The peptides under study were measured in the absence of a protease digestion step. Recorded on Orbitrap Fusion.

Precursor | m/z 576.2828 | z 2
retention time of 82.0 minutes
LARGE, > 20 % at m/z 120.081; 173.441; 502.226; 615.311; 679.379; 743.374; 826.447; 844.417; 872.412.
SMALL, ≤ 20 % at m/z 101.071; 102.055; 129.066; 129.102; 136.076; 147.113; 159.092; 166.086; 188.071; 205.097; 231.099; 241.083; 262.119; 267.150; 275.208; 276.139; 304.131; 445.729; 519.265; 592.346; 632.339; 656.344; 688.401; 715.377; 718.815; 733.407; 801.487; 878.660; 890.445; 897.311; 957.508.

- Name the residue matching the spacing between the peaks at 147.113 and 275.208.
  Measured gap 128.095 versus residue mass 128.095: a match to lysine (K).

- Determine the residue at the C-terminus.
  K (lysine).

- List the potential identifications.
  GGFFSSFM[Oxidation]KK
Conf.: 99%
Could also be: none

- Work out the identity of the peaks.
  imm(F) = 120.081 | y_1-H2O = 129.102 | y_1 = 147.113 | b_3 = 262.119 | y_2 = 275.208 | y_7++ = 445.729 | y_8++ = 519.265 | y_5-CH4SO = 592.346 | y_5 = 656.344 | y_6-CH4SO = 679.379 | y_6 = 743.374 | y_7-CH4SO = 826.447 | y_7 = 890.445

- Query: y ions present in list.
  y1, y2, y5, y6, y7 and y8.

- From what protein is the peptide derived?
  Tyrosine-protein kinase ABL2 (ABL2, P42684), residues 650 to 659.

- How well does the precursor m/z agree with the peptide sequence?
  Theoretical m/z 576.2813; mass error +2.5 ppm.

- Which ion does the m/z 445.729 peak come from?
  m/z 445.729 is labelled y_7++, which refers to the last 7 residues (FSSFMKK), charge 2+.